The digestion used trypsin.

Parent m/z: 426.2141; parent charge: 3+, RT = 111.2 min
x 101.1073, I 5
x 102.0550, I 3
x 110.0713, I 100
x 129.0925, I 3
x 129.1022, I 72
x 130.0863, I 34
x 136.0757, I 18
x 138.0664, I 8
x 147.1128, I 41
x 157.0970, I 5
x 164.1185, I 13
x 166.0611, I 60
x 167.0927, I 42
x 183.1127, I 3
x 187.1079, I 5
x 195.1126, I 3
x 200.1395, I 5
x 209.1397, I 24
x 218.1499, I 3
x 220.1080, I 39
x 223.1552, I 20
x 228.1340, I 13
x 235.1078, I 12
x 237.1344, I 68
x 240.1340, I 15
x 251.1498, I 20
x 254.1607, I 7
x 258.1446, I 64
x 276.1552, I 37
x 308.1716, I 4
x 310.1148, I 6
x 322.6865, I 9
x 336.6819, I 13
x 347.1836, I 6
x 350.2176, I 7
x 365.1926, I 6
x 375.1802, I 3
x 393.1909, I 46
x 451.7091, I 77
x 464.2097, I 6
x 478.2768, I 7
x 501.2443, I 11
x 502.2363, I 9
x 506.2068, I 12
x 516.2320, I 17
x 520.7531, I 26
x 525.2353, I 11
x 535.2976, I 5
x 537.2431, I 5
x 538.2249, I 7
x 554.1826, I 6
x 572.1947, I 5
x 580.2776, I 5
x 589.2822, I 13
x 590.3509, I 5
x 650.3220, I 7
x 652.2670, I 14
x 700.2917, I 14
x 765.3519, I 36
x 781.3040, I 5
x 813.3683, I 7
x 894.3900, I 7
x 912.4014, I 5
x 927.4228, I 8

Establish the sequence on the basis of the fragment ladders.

The precursor sits at m/z 426.2141 with charge 3+, so the neutral mass is 1275.620 Da.

Start at 19.018 (water plus a proton) and follow the y series from the C-terminus:
y1 147.1128: +128.0950 = K
y2 276.1552: +129.0424 = E
y4 506.2068: +230.0516 = perhaps D + D
y5 700.2917: +194.0849 = H(+57.02)
y6 813.3683: +113.0766 = L/I
y7 927.4228: +114.0545 = N
Gap between the last y ion and the whole peptide (MH+): 349.20 = an open gap

With a proton (1.007) as the starting point, the b ladder from the N-terminus reads:
b2 237.1344: +236.1271 = a gap that may be H + V (this step gives no order)
b3 350.2176: +113.0832 = L/I

Result: (236.1271 Da)LNLH(cam)(230.0516 Da)EK, incomplete where a mass is shown. Each L may be isoleucine.

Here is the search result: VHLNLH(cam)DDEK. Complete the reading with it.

VH weighs 236.127, for the gap of 236.1271.
DD weighs 230.054, for the gap of 230.0516.
Whole peptide: calculated 1275.621 Da, measured 1275.620.

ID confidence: highly likely, 90%
Peak assignments: 101.1073 is Imm-K | 102.0550 is Imm-E | 110.0713 is Imm-H | 129.1022 is y1-H2O | 130.0863 is y1-NH3 | 147.1128 is y1 | 200.1395 is int LN-CO | 209.1397 is a2 | 223.1552 is int HL-CO | 228.1340 is int LN | 237.1344 is b2 | 251.1498 is int HL | 258.1446 is y2-H2O | 276.1552 is y2 | 308.1716 is int LH(cam) | 310.1148 is int H(cam)D | 350.2176 is b3 | 365.1926 is int HLN | 393.1909 is y9+++ | 464.2097 is y7++ | 478.2768 is int HLNL | 501.2443 is b8++ | 506.2068 is y4 | 520.7531 is y8++ | 535.2976 is int LNLH(cam) | 537.2431 is int NLH(cam)D | 538.2249 is int LH(cam)DD | 554.1826 is int H(cam)DDE | 580.2776 is y9-H2O++ | 589.2822 is y9++ | 700.2917 is y5 | 813.3683 is y6 | 927.4228 is y7